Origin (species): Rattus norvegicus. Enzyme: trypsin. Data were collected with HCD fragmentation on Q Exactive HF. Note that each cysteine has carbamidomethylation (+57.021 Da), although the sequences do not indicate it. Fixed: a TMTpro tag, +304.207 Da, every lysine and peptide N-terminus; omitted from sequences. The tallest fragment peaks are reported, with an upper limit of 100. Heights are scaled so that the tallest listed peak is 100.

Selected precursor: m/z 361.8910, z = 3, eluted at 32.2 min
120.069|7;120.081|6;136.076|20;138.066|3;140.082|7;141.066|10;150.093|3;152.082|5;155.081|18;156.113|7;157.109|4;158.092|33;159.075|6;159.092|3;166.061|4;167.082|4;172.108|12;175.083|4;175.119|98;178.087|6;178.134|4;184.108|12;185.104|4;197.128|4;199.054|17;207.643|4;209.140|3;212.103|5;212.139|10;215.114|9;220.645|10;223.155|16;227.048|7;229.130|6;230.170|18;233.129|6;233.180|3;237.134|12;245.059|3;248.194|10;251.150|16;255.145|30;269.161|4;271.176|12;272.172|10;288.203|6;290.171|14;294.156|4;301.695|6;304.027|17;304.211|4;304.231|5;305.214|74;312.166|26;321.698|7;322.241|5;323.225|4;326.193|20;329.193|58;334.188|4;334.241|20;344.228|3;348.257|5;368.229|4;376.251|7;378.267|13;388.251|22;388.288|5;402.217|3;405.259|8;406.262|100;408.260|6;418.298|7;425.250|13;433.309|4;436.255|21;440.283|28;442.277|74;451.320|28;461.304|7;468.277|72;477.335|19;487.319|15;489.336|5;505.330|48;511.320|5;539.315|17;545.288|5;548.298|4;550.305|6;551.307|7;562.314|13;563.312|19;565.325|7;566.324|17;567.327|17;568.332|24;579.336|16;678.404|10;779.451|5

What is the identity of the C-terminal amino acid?
Arginine, R.

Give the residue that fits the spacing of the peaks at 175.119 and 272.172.
They sit 97.053 apart, and that matches proline (P) (residue mass 97.053).

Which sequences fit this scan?
1) HVTLGPR (prob. 85%)

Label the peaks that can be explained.
157.109 is y1-H2O, 158.092 is y1-NH3, 175.119 is y1, 255.145 is y2-NH3, 271.176 is b2²⁺, 272.172 is y2, 305.214 is tag ion, 312.166 is y3-NH3, 321.698 is b3²⁺, 329.193 is y3, 425.250 is y4-NH3, 442.277 is b1

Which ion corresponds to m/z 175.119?
You are looking at y1 at m/z 175.119, which corresponds to the last residue (R), charge 1+.